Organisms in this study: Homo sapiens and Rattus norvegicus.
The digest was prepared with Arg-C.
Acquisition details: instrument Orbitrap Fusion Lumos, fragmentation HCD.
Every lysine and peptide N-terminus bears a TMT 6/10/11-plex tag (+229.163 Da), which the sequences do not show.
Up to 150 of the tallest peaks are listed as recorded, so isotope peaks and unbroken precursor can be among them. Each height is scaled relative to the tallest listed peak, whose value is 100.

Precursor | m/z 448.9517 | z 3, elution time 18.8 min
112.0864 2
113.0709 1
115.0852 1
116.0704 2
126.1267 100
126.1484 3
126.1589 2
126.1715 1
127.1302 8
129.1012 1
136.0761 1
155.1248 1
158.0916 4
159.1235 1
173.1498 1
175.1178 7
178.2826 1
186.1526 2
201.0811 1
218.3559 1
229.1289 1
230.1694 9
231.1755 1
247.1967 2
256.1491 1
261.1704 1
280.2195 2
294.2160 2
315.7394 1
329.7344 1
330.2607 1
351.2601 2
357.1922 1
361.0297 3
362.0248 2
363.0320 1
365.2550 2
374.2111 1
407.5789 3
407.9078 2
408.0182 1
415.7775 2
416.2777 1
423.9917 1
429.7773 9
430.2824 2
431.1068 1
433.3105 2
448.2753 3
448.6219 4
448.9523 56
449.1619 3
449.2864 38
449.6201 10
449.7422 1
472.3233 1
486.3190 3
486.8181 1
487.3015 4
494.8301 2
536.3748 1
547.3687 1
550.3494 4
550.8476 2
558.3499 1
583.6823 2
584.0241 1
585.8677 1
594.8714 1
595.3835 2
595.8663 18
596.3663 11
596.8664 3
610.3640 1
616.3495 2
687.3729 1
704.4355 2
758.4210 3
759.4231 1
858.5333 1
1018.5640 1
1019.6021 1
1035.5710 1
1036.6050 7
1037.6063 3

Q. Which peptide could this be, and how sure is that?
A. KAAELQAR [99%]

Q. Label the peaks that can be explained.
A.
reporter ion 126.1267
p^3 448.9523
p^3+i 449.2864
p^3+2i 449.6201
b4^2 429.7773
whole tag 230.1694
reporter ion 127.1302
y1 175.1178
b6^2 550.3494
y1-NH3 158.0916
y4 487.3015
b5^2 486.3190
y7 758.4210
b3^2 365.2550
b4^2+i 430.2824
b6^2+i 550.8476
b1^2 294.2160
y5 616.3495
imm(R-NH3) 112.0864
b2^2 329.7344
b7^2 585.8677
y6 687.3729
y2-NH3 229.1289
y7+i 759.4231
b5^2+i 486.8181
b4 858.5333
whole tag+i 231.1755
y3-NH3 357.1922
y3 374.2111

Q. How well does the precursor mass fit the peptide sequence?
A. Referenced to the computed m/z of 448.9503, the error is +3.1 ppm.

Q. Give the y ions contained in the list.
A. y1, y3, y4, y5, y6 and y7.